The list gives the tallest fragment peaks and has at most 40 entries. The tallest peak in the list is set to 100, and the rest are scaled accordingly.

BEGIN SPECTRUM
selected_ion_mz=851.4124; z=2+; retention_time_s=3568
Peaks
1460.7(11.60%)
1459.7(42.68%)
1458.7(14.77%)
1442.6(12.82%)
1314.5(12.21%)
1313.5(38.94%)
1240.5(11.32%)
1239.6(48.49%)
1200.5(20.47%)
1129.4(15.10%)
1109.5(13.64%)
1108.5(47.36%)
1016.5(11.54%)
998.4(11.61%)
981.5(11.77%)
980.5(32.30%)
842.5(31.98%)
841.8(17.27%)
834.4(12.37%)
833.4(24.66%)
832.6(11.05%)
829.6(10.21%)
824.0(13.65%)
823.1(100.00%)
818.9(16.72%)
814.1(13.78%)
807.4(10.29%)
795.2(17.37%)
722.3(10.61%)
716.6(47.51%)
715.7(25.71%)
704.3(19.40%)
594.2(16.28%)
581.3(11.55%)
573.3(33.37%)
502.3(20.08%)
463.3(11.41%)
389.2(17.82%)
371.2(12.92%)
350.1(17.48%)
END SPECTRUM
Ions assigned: 389.2 (y3 +ELK), 502.3 (y4 +L), 573.3 (y5 +A), 980.5 (y8 +EFM), 1108.5 (y9 +Q), 1239.6 (y10 +M), 350.1 (b3 +AYD), 463.3 (b4 +I), 594.2 (b5 +M), 722.3 (b6 +Q), 998.4 (b8 +EF), 1129.4 (b9 +M), 1200.5 (b10 +A), 1313.5 (b11 +L), 1442.6 (b12 +E), 371.2 (y3-H2O), 704.3 (y6 or b6-H2O), 833.4 (y7-H2O or b7-H2O), 842.5 (parent-H2O++), 981.5 (y8 13C), 1109.5 (y9 13C), 1240.5 (y10 13C), 1314.5 (b11 13C)
Possible peptides:
1. AYDIMQEFMALELK: 0.99
Mods: none; Calculated mass: 1700.8154 Da; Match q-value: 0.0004; Neutral mass: 1700.810 Da; Cleavage: one end was not made by the enzyme; Order taken from the database: A1-D3, E7-F8, L13-K14

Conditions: The sample: run type: standard; material: synthetic tryptic peptide pool. Tandem mass spectra were obtained on Orbitrap Fusion ETD by means of CID fragmentation. MS2 resolution: low (0.5 m/z tolerance). The sample consists of synthetic peptides.